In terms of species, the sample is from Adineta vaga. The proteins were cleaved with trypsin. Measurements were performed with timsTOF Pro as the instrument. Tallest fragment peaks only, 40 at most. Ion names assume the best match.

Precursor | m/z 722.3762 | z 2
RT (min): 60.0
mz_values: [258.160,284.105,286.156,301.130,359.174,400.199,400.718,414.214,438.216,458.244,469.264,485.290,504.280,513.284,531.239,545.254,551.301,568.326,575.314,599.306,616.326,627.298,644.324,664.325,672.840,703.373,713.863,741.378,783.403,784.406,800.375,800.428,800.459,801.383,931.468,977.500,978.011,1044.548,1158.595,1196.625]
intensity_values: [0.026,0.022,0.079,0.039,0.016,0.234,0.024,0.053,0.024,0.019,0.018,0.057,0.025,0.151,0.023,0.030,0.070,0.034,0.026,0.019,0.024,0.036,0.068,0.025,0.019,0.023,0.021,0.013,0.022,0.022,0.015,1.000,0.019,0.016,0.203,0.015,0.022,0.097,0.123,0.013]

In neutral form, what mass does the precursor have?
The neutral mass is 1442.738 Da, from (m/z − 1.00728) × 2.

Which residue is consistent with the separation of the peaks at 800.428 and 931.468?
Gap 131.040: methionine (M), residue mass 131.040.

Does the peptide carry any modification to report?
No.

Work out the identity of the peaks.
{"y4": 504.280, "y5": 575.314, "y6": 703.373, "y7": 800.428, "y7^2": 400.718, "y8": 931.468, "y9": 1044.548, "y10": 1158.595, "y11^2": 672.840, "b2": 286.156, "b3": 400.199, "b4": 513.284, "b5": 644.324, "b6": 741.378, "y7-NH3": 783.403, "y11-NH3^2": 664.325, "b5-NH3": 627.298, "a2": 258.160, "a4": 485.290, "a5": 616.326, "prec-NH3^2": 713.863, "WN internal": 301.130, "NLM internal": 359.174, "WNL internal": 414.214, "WNLM internal": 545.254, "y7-NH3+i": 784.406}

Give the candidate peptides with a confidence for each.
VWNLMPQATEVR - 99%